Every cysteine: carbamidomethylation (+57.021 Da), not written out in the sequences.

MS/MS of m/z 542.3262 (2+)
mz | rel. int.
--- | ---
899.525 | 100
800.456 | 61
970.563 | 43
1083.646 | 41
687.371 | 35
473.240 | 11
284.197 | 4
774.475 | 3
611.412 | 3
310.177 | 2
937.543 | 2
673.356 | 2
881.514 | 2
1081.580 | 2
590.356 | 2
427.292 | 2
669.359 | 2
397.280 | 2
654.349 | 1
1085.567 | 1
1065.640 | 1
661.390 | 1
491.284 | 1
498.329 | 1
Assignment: LAVLK[+86.0368]YYK - high
Modifications: hydroxyisobutyrylation on K5
Calculated mass: 1082.6376 Da
Error: +0.2 ppm
Cleavages seen: 7 of 7
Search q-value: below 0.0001
Protein: Ubiquitin-ribosomal protein eS31 fusion protein (Rps27a, P62983)
Observed mass: 1082.638 Da
Stretches of unproven order: none
Matched peaks: 310.177 y2; 473.240 y3; 687.371 y4; 800.456 y5; 899.525 y6; 970.563 y7; 284.197 b3; 397.280 b4; 611.412 b5; 774.475 b6; 937.543 b7; 669.359 y4-H2O; 1083.646 precursor; 427.292 internal VLK[+86.0368]; 491.284 internal LK[+86.0368]Y; 498.329 internal AVLK[+86.0368]; 590.356 internal VLK[+86.0368]Y; 654.349 internal LK[+86.0368]YY

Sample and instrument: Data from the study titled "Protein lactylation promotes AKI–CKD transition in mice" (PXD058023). The sample was prepared from Mus musculus. Sample details: material: kidney. Cleaved with trypsin. MS used: timsTOF Pro. Fragment peaks have been charge-reduced to 1+ wherever their charge could be determined.